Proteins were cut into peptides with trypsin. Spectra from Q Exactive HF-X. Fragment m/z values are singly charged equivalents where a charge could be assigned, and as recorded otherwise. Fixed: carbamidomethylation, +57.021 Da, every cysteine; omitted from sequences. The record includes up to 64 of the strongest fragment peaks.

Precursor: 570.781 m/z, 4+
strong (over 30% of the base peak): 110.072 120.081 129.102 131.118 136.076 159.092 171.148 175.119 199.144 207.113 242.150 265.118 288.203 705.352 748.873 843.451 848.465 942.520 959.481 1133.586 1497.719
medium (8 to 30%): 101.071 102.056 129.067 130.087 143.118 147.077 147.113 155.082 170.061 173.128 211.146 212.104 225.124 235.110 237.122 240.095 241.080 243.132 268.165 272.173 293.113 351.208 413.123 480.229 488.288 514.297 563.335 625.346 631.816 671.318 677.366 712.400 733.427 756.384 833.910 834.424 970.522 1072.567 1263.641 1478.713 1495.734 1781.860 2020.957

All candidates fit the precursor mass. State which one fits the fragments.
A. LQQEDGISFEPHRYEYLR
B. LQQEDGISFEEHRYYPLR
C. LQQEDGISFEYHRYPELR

Choose C, LQQEDGISFEYHRYPELR. Counting the matched b and y ions gives 9 for A, 9 for B and 11 for C.

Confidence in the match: near certain
Ion assignments: 101.071 immonium Q; 102.056 immonium E; 110.072 immonium H; 120.081 immonium F; 136.076 immonium Y; 175.119 y1; 225.124 b2-17; 242.150 b2; 288.203 y2; 514.297 y4; 631.816 y9^2+; 677.366 y5; 705.352 y10^2+; 748.873 y11^2+; 970.522 y7; 1133.586 y8; 1478.713 y11-18; 1781.860 y14; 2020.957 y16-18